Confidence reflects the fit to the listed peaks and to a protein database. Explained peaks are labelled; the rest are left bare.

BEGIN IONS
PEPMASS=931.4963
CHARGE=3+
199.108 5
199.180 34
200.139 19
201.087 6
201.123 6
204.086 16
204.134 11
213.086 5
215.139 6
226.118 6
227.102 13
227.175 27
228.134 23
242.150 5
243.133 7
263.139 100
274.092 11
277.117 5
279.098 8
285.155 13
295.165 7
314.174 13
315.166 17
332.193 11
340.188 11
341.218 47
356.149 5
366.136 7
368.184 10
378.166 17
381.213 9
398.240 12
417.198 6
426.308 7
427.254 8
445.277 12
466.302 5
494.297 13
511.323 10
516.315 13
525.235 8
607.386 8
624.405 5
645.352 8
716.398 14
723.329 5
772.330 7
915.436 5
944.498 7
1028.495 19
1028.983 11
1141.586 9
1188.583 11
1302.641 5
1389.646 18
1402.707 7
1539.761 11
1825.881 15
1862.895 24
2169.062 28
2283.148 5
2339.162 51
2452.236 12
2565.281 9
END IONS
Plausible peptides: unidentified

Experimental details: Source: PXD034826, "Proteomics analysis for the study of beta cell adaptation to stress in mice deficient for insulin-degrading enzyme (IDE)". Sample source (organism): Mus musculus. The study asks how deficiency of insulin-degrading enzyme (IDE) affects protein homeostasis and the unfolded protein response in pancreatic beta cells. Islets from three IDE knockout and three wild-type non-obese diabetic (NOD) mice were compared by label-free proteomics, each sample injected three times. The protease used was trypsin. What were the spectra measured on? timsTOF. Fragments with a clear isotope pattern were recalculated as singly charged ions.